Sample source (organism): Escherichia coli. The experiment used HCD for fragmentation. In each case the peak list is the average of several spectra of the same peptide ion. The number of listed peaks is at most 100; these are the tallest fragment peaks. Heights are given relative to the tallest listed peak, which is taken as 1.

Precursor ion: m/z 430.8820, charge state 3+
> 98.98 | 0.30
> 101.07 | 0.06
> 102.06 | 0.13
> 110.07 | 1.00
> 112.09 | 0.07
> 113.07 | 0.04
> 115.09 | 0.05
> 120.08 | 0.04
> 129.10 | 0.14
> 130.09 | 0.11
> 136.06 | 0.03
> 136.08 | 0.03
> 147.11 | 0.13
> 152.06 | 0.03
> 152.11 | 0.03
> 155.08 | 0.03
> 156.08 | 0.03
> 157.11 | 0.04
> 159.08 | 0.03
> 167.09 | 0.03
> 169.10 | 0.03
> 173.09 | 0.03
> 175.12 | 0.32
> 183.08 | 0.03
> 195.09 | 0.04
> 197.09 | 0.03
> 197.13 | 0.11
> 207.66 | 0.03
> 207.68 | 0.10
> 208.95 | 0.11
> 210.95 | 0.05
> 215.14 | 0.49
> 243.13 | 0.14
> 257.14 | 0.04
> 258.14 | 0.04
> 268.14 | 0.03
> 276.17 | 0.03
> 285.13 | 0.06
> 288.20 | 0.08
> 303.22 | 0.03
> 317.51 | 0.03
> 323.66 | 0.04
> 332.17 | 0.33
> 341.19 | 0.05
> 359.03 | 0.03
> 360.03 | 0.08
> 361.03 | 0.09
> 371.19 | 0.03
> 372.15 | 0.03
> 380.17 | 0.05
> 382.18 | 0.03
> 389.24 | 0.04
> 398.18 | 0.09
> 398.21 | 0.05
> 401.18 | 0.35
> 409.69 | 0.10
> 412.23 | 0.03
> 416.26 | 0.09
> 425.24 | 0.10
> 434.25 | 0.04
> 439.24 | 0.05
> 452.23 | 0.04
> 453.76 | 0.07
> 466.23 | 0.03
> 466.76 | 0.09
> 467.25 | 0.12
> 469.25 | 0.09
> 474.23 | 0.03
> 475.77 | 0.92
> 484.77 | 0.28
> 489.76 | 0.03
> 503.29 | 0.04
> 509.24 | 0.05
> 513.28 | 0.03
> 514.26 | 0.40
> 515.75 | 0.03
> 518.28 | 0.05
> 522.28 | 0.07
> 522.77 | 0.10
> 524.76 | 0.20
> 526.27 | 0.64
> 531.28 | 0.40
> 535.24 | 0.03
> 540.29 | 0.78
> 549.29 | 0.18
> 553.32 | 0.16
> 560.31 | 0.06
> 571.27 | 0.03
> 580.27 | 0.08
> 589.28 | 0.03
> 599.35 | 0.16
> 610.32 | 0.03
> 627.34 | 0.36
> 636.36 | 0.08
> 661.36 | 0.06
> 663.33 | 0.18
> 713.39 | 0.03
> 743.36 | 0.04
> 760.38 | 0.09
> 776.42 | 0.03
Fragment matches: y1 +R (175.12), y2 +I (288.20), y3 +Q (416.26), y4 +H (553.32), y7 2+ +GRT(+79.97) (474.23), y8 2+ +T (524.76), y9 2+ +E (589.28), b2 +LE (243.13), y1-H2O (157.11), y5-H3PO4 (636.36), y7-H3PO4 2+ (425.24), y8-H3PO4 2+ (475.77), y8-H2O 2+ (515.75), y9-H2O 2+ (580.27), a2 (215.14), imm(Q) (101.07), imm(E) (102.06), imm(H) (110.07), imm(R-NH3) (112.09)
Candidates, best first:
* LETGRT(+79.97)HQIR [leaning, 80%]
* LET(+79.97)GRTHQIR [doubtful, 15%]
From protein: Ribosomal large subunit pseudouridine synthase D (rluD, P33643)
Position in protein: 228-237
Species: Escherichia coli